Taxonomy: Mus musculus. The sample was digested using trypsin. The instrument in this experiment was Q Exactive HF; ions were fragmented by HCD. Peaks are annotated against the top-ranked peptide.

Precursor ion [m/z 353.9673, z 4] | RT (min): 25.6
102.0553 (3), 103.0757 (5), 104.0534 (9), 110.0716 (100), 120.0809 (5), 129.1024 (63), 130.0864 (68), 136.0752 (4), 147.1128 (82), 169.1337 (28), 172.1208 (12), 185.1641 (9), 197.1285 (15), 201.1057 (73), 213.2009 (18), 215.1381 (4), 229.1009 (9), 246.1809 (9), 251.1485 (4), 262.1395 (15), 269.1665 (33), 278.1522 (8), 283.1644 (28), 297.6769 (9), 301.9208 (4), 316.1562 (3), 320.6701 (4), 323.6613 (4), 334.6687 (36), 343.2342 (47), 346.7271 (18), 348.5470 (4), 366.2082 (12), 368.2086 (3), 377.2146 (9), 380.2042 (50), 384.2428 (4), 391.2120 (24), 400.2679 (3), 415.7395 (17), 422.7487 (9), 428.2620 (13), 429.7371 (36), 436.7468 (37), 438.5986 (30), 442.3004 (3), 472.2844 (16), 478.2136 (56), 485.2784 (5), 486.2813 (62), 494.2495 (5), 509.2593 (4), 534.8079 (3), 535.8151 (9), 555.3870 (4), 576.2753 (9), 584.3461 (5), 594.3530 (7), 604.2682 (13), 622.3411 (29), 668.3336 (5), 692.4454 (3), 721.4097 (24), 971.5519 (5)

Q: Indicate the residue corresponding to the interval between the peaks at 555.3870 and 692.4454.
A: Gap 137.0584: histidine (H), residue mass 137.0589.

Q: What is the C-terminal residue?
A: The residue is lysine (K).

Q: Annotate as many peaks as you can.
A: 147.1128 -> y1 | 246.1809 -> y2 | 343.2342 -> y3 | 172.1208 -> y3^2 | 442.3004 -> y4 | 555.3870 -> y5 | 692.4454 -> y6 | 346.7271 -> y6^2 | 438.5986 -> y12^3 | 584.3461 -> b6 | 721.4097 -> b7 | 429.7371 -> b8^2 | 971.5519 -> b9 | 486.2813 -> b9^2 | 535.8151 -> b10^2 | 129.1024 -> y1-18 | 130.0864 -> y1-17 | 185.1641 -> a2 | 169.1337 -> int(VP-28) | 197.1285 -> int(VP) | 251.1485 -> int(HL) | 428.2620 -> int(LRSA) | 110.0716 -> imm(H)

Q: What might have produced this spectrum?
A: VLRSAGHHLVPVK
Probability correct: 99%

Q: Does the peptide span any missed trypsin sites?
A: missed=1; after R3.

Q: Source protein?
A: Xaa-Pro aminopeptidase 1 (Xpnpep1, Q6P1B1), residues 135 to 147.